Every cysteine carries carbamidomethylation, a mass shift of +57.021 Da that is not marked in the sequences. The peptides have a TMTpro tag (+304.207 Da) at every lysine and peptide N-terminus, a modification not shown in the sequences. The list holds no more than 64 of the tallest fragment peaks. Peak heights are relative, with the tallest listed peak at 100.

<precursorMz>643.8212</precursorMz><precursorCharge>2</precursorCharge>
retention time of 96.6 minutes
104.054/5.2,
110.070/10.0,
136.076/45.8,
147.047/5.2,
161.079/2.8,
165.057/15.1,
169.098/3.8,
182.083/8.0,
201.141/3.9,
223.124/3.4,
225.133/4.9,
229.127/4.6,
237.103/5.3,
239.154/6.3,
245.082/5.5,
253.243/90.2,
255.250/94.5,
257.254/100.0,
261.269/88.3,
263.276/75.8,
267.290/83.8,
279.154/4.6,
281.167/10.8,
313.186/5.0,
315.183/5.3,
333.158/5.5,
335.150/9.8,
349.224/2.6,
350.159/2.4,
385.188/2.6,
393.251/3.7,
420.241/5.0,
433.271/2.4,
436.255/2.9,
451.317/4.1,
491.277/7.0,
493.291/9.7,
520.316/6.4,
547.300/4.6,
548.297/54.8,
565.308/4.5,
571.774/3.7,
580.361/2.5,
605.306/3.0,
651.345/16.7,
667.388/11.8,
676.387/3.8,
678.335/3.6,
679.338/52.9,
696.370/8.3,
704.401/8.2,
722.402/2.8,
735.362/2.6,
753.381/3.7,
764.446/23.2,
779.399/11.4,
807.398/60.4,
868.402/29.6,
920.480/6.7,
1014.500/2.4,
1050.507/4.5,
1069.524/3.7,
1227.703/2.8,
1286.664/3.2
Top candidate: DAGMQLQGY
Match probability: 0.99
Calculated monoisotopic mass: 1285.6297 Da | Error: -1.5 ppm | Bonds covered: 7 of 8 | Termini: one end was not made by the enzyme
What each peak is:
ion	m/z
b5	807.398
b3	548.297
b4	679.338
Imm-Y	136.076
a4	651.345
a5	779.399
y1	182.083
b2	491.277
b6	920.480
Imm-M	104.054
b1	420.241

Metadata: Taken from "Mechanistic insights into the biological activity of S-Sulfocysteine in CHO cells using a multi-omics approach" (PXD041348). The sample is from Cricetulus griseus. Digestion protease: trypsin. Acquisition instrument: timsTOF Pro.